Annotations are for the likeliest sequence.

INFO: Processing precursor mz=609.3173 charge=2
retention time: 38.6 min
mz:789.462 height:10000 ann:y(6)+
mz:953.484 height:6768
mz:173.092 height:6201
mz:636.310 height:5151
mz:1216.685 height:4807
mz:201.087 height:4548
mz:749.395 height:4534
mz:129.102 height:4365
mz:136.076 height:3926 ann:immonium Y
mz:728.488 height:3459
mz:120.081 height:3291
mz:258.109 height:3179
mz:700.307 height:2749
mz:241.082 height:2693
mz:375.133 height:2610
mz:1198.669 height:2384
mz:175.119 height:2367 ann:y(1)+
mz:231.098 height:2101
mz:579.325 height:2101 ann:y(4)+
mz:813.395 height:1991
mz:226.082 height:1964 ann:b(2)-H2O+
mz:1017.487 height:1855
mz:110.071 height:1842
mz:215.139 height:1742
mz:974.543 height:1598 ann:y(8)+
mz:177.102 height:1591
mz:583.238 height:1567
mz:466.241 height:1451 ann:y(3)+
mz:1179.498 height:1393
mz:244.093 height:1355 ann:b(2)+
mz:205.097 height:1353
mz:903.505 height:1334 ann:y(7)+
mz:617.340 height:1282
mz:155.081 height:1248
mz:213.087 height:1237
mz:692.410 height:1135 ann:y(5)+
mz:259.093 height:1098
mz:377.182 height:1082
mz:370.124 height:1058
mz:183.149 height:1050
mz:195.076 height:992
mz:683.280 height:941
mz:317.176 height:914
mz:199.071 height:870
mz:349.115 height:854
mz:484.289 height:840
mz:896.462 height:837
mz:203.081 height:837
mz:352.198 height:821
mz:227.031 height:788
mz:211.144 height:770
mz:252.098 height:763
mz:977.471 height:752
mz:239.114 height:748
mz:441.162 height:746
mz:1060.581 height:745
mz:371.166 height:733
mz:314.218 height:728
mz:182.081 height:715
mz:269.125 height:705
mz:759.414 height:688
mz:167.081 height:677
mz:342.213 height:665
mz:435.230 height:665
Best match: ENANPLIYQR 99%
Modifications: none
Intensity explained: 22%
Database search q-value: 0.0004
Species: Homo sapiens
Observed mass: 1216.620 Da
Residues the ladder does not order: E1-N2, Y8-Q9

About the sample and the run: The origin of the sample is Homo sapiens. Conditions of this sample: material: lung tumor tissue; clinical group: non-small cell lung carcinoma; extract: MHC class I immunoprecipitation (W6/32), eluted peptides. The experiment did not involve protease digestion of the sample. Note that the instrument was orbitrap.